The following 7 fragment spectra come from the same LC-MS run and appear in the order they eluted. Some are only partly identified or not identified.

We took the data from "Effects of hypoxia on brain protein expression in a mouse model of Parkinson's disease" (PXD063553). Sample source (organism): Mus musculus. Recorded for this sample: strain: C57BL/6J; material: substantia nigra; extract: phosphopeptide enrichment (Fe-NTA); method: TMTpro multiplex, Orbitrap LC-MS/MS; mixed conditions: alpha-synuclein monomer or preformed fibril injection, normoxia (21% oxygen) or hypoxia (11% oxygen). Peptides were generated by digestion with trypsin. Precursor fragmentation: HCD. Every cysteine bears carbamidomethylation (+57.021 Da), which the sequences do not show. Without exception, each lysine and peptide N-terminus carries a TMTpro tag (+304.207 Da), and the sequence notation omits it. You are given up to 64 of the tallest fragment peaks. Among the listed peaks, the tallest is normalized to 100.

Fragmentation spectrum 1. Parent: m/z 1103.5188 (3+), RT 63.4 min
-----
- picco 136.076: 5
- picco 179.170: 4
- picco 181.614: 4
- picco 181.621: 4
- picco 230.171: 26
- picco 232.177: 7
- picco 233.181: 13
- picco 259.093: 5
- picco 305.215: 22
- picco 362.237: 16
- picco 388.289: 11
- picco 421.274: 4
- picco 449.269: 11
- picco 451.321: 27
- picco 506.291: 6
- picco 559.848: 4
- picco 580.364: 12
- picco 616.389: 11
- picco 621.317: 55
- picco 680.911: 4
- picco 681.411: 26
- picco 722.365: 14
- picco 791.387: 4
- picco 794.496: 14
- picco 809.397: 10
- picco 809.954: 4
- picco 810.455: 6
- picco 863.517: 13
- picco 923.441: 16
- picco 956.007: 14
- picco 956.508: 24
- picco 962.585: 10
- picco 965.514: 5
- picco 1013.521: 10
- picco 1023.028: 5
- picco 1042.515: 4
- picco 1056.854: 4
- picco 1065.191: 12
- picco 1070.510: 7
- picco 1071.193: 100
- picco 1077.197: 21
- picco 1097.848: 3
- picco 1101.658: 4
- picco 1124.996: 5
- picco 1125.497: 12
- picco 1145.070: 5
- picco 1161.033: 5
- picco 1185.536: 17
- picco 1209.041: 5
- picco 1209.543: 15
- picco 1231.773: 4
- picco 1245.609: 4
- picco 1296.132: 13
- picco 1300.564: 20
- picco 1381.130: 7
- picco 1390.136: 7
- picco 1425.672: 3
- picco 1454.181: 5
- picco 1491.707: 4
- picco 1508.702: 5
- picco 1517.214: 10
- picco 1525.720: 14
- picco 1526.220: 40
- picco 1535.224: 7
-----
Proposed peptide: GSGDTSNFDDYEEEEIRVS(+79.97)ITEK
Assignment confidence: 99%
Formula: C125[13C]14H217N30[15N]4O56P
Interpreted peaks: 136.076 (immonium Y), 259.093 (internal-EE), 305.215 (tag ion), 362.237 (b(1)), 421.274 (a(2)), 449.269 (b(2)), 451.321 (y(1)), 506.291 (b(3)), 559.848 (y(7)-H3PO4++), 580.364 (y(2)), 616.389 (y(8)-H3PO4++), 621.317 (b(4)), 680.911 (y(9)-H3PO4++), 681.411 (y(3)), 722.365 (b(5)), 791.387 (b(6)-H2O), 794.496 (y(4)), 809.397 (b(6)), 809.954 (y(11)-H3PO4++), 810.455 (y(11)-H3PO4++ iso1), 863.517 (y(5)-H3PO4), 923.441 (b(7)), 956.007 (y(13)-H3PO4++), 956.508 (y(13)-H3PO4++ iso1), 962.585 (y(6)-H3PO4), 1013.521 (y(14)-H3PO4++), 1042.515 (a(8)), 1070.510 (b(8)), 1097.848 (parent-NH3+++), 1124.996 (b(17)++), 1125.497 (b(17)++ iso1), 1185.536 (b(9)), 1209.041 (b(19)-H3PO4++), 1231.773 (y(8)-H3PO4), 1300.564 (b(10))

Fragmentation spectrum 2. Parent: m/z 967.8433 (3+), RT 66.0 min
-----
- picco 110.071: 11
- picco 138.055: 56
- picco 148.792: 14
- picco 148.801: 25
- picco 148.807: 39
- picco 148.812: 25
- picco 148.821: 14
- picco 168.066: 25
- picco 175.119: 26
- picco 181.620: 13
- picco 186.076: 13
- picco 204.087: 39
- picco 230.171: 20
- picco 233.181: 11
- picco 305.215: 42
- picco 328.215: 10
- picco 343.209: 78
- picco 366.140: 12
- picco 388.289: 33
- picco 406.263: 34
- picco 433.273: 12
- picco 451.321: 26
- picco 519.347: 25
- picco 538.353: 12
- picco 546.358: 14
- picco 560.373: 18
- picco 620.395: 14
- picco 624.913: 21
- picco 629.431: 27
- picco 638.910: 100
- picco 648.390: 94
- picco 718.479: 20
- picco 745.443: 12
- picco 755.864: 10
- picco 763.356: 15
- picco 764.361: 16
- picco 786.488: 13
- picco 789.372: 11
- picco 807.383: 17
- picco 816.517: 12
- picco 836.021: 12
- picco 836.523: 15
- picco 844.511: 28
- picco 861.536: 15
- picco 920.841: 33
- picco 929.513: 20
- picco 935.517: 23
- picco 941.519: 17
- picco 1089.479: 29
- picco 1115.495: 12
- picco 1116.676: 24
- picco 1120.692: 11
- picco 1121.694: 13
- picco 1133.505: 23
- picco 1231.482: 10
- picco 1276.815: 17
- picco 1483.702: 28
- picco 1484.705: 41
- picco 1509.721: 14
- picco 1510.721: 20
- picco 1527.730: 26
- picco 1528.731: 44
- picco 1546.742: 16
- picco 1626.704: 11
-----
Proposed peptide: TLEPVKPPTVPNDYMTS(+79.97)PAR
Assignment confidence: 95%
Other possibilities: TLEPVKPPTVPNDYMT(+79.97)SPAR (prob. 5%)
These differ only in where the modification sits.
Formula: C114[13C]14H208N27[15N]4O40PS
Interpreted peaks for the leading candidate: 175.119 (y(1)), 305.215 (tag ion), 343.209 (y(3)), 406.263 (b(1)), 519.347 (b(2)), 620.395 (a(3)), 629.431 (internal-PVK), 638.910 (b(6)++), 648.390 (b(3)), 745.443 (b(4)), 764.361 (y(14)-H3PO4++), 786.488 (b(9)++), 807.383 (y(7)-H3PO4), 816.517 (a(5)), 836.021 (b(10)++), 836.523 (b(10)++ iso1), 844.511 (b(5)), 1133.505 (y(10)-H3PO4), 1231.482 (y(10)), 1276.815 (b(6)), 1527.730 (y(14)-H3PO4), 1528.731 (y(14)-H3PO4 iso1)

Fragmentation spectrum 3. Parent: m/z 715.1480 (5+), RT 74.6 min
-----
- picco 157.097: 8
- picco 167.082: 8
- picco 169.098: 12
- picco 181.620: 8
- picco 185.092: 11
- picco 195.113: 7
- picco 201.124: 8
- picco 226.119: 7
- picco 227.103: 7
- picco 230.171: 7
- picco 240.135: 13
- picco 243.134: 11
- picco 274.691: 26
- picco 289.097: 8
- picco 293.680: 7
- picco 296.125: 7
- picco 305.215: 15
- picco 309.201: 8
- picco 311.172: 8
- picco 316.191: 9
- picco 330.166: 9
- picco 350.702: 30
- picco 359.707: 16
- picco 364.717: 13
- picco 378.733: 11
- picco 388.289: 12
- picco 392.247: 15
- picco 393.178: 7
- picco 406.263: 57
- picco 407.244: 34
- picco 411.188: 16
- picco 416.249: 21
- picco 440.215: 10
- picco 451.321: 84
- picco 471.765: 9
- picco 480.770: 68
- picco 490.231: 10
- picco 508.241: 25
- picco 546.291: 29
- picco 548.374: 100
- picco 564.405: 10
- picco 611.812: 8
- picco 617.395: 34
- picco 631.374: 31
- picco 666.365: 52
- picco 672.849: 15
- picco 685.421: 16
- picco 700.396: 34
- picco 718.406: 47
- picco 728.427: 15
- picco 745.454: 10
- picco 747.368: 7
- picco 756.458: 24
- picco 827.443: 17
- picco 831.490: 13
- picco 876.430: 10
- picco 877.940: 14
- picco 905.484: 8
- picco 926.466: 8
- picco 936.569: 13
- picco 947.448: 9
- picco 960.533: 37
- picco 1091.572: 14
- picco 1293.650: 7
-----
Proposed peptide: TPQSLEMMAIESPPPSEPAAAECQS(+79.97)PK
Assignment confidence: 99%
Formula: C137[13C]14H246N33[15N]4O53PS3
Interpreted peaks: 157.097 (internal-SP-CO), 167.082 (internal-SP-H2O), 169.098 (internal-PA), 185.092 (internal-SP), 195.113 (internal-PP), 201.124 (internal-SL), 226.119 (internal-PQ), 227.103 (internal-EP), 240.135 (internal-PAA), 243.134 (internal-LE), 274.691 (y(2)++), 289.097 (internal-CQ), 305.215 (tag ion), 309.201 (y(3)-H3PO4++), 311.172 (internal-PAAA), 330.166 (internal-SLE), 406.263 (b(1)), 411.188 (internal-ESPP), 440.215 (internal-PAAAE), 451.321 (y(1)), 508.241 (internal-PPPSE), 548.374 (y(2)), 617.395 (y(3)-H3PO4), 631.374 (b(3)), 672.849 (y(10)-H3PO4++), 700.396 (b(4)-H2O), 718.406 (b(4)), 745.454 (y(4)-H3PO4), 831.490 (b(5)), 877.940 (y(14)-H3PO4++), 905.484 (y(5)-H3PO4), 926.466 (y(15)-H3PO4++), 960.533 (b(6)), 1091.572 (b(7)), 1293.650 (b(9))

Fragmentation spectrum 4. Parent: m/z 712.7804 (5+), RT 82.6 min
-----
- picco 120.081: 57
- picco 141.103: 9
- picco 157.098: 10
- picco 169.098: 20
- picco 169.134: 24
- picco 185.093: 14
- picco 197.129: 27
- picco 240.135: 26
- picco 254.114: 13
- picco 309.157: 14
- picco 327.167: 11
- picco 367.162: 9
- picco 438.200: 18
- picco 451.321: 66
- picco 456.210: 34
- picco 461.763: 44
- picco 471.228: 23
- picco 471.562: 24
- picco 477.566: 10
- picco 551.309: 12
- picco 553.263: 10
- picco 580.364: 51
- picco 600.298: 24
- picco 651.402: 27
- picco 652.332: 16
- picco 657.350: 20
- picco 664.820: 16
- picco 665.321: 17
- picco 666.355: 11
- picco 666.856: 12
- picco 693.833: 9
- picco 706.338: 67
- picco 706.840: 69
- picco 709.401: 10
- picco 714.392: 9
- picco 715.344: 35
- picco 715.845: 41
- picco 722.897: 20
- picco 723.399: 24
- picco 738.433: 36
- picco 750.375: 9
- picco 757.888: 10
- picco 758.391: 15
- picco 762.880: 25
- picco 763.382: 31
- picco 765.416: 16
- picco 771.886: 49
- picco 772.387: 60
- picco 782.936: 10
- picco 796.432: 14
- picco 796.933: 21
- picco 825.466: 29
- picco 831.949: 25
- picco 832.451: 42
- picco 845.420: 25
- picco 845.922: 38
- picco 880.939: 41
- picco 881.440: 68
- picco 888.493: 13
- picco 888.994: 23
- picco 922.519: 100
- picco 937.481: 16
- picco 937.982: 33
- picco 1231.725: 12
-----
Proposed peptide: RRGSGS(+79.97)VDETLFALPAASEPVIPSSAEK
Assignment confidence: 75%
Other possibilities: RRGS(+79.97)GSVDETLFALPAASEPVIPSSAEK (prob. 25%)
These differ only in where the modification sits.
Interpreted peaks for the leading candidate: 120.081 (immonium F), 141.103 (internal-PA-CO), 157.098 (internal-PS-CO), 169.098 (internal-PA), 169.134 (internal-PV-CO), 185.093 (internal-PS), 197.129 (internal-PV), 240.135 (internal-PAA), 327.167 (internal-PAAS), 451.321 (y(1)), 456.210 (internal-PAASE), 461.763 (y(6)++), 551.309 (b(8)-H3PO4++), 553.263 (internal-PAASEP), 580.364 (y(2)), 600.298 (b(8)++), 651.402 (y(3)), 664.820 (b(9)++), 665.321 (b(9)++ iso1), 666.355 (b(10)-H3PO4++), 666.856 (b(10)-H3PO4++ iso1), 706.338 (b(10)-H2O++), 706.840 (b(10)-H2O++ iso1), 715.344 (b(10)++), 715.845 (b(10)++ iso1), 722.897 (b(11)-H3PO4++), 723.399 (b(11)-H3PO4++ iso1), 738.433 (y(4)), 762.880 (b(11)-H2O++), 763.382 (b(11)-H2O++ iso1), 771.886 (b(11)++), 772.387 (b(11)++ iso1), 796.432 (b(12)-H3PO4++), 796.933 (b(12)-H3PO4++ iso1), 825.466 (y(5)), 831.949 (b(13)-H3PO4++), 832.451 (b(13)-H3PO4++ iso1), 845.420 (b(12)++), 845.922 (b(12)++ iso1), 880.939 (b(13)++), 881.440 (b(13)++ iso1), 888.493 (b(14)-H3PO4++), 888.994 (b(14)-H3PO4++ iso1), 922.519 (y(6)), 937.481 (b(14)++), 937.982 (b(14)++ iso1), 1231.725 (y(9))

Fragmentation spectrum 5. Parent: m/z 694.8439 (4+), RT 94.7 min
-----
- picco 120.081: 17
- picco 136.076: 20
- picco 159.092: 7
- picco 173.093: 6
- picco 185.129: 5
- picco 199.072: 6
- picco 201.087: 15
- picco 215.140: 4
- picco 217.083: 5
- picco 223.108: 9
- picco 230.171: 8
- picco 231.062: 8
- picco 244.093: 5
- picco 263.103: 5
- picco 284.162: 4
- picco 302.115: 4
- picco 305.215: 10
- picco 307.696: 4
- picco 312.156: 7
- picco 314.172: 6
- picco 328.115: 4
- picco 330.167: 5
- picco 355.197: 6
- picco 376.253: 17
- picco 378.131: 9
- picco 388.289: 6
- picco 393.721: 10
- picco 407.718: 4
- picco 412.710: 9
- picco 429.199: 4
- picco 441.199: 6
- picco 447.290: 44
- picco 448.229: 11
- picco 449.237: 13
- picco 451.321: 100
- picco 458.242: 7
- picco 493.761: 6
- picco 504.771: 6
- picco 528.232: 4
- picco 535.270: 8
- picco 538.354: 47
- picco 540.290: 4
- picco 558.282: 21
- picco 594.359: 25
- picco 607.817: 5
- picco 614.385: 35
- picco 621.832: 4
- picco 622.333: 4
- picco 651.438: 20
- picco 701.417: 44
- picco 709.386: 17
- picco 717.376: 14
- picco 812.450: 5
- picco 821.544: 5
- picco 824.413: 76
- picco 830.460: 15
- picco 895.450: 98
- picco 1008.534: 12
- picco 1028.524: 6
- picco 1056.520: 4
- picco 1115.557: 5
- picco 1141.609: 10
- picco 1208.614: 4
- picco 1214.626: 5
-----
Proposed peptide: AAFDDAIAELDTLS(+79.97)EESYK
Assignment confidence: 95%
Formula: C107[13C]14H189N22[15N]4O45P
Interpreted peaks: 120.081 (immonium F), 136.076 (immonium Y), 173.093 (internal-AE-CO), 185.129 (internal-AI), 199.072 (internal-DT-H2O), 201.087 (internal-AE), 215.140 (internal-TL), 217.083 (internal-DT), 231.062 (internal-DD), 263.103 (internal-FD), 305.215 (tag ion), 307.696 (y(2)++), 312.156 (internal-LDT-H2O), 314.172 (internal-IAE), 330.167 (internal-LDT), 376.253 (b(1)), 378.131 (internal-FDD), 429.199 (internal-AELD), 447.290 (b(2)), 451.321 (y(1)), 594.359 (b(3)), 614.385 (y(2)), 621.832 (y(8)-H3PO4++), 622.333 (y(8)-H3PO4++ iso1), 701.417 (y(3)), 709.386 (b(4)), 812.450 (y(4)-H2O), 824.413 (b(5)), 830.460 (y(4)), 895.450 (b(6)), 1008.534 (b(7)), 1028.524 (y(6)-H3PO4), 1141.609 (y(7)-H3PO4), 1208.614 (b(9))

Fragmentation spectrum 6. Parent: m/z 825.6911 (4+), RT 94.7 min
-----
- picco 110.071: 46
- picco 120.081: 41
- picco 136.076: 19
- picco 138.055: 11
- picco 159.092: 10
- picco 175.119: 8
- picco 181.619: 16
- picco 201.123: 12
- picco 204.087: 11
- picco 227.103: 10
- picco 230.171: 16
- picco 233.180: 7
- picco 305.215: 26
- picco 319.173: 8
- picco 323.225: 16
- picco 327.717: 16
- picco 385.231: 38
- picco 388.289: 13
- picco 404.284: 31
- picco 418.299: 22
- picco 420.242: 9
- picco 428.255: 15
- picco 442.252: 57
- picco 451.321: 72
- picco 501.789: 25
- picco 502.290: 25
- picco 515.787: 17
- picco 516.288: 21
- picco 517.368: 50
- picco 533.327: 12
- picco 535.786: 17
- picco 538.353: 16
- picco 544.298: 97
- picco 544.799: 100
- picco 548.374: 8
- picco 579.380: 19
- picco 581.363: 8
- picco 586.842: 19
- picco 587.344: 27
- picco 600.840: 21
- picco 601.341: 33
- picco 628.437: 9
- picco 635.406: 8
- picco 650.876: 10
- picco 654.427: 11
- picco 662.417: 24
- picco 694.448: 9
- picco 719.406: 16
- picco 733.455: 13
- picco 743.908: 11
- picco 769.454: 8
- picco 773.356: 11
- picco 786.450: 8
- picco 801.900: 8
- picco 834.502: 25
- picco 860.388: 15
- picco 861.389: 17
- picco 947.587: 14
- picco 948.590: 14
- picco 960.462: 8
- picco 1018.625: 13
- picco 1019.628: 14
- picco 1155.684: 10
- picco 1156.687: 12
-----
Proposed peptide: VIHDNFGIVEGLM(+15.99)TTVHAITAT(+79.97)QK
Assignment confidence: 98%
Formula: C131[13C]14H238N33[15N]4O45PS
Interpreted peaks: 110.071 (immonium H), 120.081 (immonium F), 201.123 (internal-TV), 305.215 (tag ion), 327.717 (b(3)++), 385.231 (b(4)++), 404.284 (b(1)), 442.252 (b(5)++), 451.321 (y(1)), 515.787 (b(6)++), 516.288 (b(6)++ iso1), 517.368 (b(2)), 535.786 (b(7)-NH3++), 544.298 (b(7)++), 544.799 (b(7)++ iso1), 579.380 (y(2)), 600.840 (b(8)++), 654.427 (b(3)), 662.417 (y(3)-H3PO4), 733.455 (y(4)-H3PO4), 769.454 (b(4)), 834.502 (y(5)-H3PO4), 947.587 (y(6)-H3PO4), 948.590 (y(6)-H3PO4 iso1), 1018.625 (y(7)-H3PO4), 1019.628 (y(7)-H3PO4 iso1), 1155.684 (y(8)-H3PO4), 1156.687 (y(8)-H3PO4 iso1)

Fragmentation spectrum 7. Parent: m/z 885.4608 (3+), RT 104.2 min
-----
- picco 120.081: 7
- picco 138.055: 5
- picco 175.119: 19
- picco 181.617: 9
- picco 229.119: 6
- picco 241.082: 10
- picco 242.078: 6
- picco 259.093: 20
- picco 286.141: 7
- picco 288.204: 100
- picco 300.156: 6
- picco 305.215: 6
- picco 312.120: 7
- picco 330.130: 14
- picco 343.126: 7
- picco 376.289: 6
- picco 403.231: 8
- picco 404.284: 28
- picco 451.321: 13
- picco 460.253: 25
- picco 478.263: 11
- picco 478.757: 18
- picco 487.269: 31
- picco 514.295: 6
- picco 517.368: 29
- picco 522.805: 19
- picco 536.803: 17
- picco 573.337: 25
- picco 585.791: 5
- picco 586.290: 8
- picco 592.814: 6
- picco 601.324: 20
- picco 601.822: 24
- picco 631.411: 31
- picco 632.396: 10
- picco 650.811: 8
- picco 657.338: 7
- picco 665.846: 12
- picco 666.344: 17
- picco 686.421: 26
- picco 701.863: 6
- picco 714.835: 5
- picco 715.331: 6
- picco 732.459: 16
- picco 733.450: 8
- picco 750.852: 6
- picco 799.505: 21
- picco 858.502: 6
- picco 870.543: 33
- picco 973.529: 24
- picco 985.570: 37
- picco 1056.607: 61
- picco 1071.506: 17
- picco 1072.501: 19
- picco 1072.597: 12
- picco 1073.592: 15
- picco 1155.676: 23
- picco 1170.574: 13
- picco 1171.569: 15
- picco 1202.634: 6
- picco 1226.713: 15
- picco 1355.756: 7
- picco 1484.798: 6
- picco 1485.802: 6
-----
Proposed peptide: VLNTGS(+79.97)DVEEAVADALLLGDIR
Assignment confidence: 95%
Formula: C105[13C]7H190N27[15N]2O42P
Interpreted peaks: 175.119 (y(1)), 229.119 (internal-VE), 241.082 (internal-EE-H2O), 259.093 (internal-EE), 286.141 (internal-VAD), 288.204 (y(2)), 300.156 (internal-EAV), 305.215 (tag ion), 312.120 (internal-EEA-H2O), 330.130 (internal-EEA), 376.289 (a(1)), 403.231 (y(3)), 404.284 (b(1)), 460.253 (y(4)), 517.368 (b(2)), 573.337 (y(5)), 631.411 (b(3)), 686.421 (y(6)), 732.459 (b(4)), 799.505 (y(7)), 858.502 (b(6)-H3PO4), 870.543 (y(8)), 973.529 (b(7)-H3PO4), 985.570 (y(9)), 1056.607 (y(10)), 1071.506 (b(7)), 1072.501 (b(7) iso1), 1072.597 (b(8)-H3PO4), 1073.592 (b(8)-H3PO4 iso1), 1155.676 (y(11)), 1170.574 (b(8)), 1171.569 (b(8) iso1), 1226.713 (y(12)), 1355.756 (y(13)), 1484.798 (y(14)), 1485.802 (y(14) iso1)